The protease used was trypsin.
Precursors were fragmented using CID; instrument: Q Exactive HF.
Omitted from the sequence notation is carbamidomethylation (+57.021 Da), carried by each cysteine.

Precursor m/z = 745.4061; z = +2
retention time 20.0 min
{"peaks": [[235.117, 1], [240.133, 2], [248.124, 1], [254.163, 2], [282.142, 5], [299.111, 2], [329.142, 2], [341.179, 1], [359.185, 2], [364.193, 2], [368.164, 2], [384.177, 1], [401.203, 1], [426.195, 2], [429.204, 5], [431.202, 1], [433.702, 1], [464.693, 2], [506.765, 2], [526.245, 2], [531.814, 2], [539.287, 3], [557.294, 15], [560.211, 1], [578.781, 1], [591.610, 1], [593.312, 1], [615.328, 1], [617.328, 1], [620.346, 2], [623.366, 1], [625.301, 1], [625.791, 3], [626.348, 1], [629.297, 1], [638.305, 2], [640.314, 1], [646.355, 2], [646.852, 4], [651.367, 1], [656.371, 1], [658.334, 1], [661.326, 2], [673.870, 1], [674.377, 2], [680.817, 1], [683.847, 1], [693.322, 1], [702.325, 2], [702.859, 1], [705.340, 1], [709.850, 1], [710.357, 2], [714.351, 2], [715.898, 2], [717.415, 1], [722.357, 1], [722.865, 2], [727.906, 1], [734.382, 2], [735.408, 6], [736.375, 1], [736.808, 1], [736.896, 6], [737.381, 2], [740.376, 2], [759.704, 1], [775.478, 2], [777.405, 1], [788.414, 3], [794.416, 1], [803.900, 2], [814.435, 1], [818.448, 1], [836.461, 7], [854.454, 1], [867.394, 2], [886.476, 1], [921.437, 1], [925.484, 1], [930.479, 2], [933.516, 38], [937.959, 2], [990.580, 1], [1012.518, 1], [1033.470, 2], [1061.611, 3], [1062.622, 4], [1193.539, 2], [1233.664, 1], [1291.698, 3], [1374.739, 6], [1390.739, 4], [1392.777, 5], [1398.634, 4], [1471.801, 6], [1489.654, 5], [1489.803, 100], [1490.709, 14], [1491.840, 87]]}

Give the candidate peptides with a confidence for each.
* PTTEKPTVTVNFR | confident

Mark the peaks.
1489.803 prec, 933.516 y8, 557.294 b5, 836.461 y7, 736.896 prec-NH3++, 735.408 y6, 1374.739 y12-H2O, 429.204 b4, 282.142 b3-H2O, 1291.698 y11, 1061.611 y9, 539.287 b5-H2O, 646.355 y11++, 737.381 b7-H2O, 854.454 b8, 818.448 y7-H2O, 401.203 a4, 717.415 y6-H2O

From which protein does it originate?
Eukaryotic translation initiation factor 4 gamma 1 (Eif4g1, Q6NZJ6), residues 832 to 844.

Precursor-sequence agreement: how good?
Against the calculated m/z of 745.4041, the error is +2.7 ppm.

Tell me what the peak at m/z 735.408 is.
The peak at m/z 735.408 is y6: the last 6 residues (VTVNFR), charge 1+.

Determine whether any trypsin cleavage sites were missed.
No missed sites.